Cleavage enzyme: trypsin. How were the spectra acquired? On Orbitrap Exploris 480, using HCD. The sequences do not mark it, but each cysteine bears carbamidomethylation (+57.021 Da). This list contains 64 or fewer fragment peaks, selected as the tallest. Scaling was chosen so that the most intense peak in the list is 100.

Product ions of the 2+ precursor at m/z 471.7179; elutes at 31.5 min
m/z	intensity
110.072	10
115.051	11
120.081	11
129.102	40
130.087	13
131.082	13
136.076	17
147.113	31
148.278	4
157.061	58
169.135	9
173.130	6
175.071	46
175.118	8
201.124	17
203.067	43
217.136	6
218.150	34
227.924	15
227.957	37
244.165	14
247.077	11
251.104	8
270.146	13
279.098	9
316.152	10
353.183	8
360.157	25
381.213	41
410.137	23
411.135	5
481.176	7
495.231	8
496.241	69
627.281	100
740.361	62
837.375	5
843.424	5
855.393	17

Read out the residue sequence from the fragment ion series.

Precursor at m/z 471.7179 and 2+, hence neutral mass 941.421 Da.

y series, reading in from the C-terminus, initial value water plus a proton (19.018):
y1 147.113: +128.095 = K
y2 218.150: +71.037 = A
y3 381.213: +163.063 = Y
y4 496.241: +115.028 = D
y5 627.281: +131.040 = M
y6 740.361: +113.080 = L/I
y7 855.393: +115.032 = D
What remains between the final y ion and the whole peptide (MH+)? 87.04 = S

From a start of one proton (1.007), the b ions read from the N-terminal end:
b2 203.067: +202.060 = maybe A + M, or D + S; order not shown
b3 316.152: +113.085 = L/I

Assigned peptide SDLMDYAK, theoretical mass 941.416 Da. The steps do not tell L from I, so the letters chosen there are not shown by the ladders.

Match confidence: 0.99
Assigned peaks:
627.281: y5
496.241: y4
740.361: y6
175.071: a2
203.067: b2
381.213: y3
129.102: y1-H2O
218.150: y2
147.113: y1
360.157: DLM internal
410.137: MDY internal
201.124: y2-NH3
136.076: immonium Y
855.393: y7
130.087: y1-NH3
247.077: MD internal
316.152: b3
279.098: DY internal
251.104: DY-CO internal
481.176: MDYA internal
837.375: y7-H2O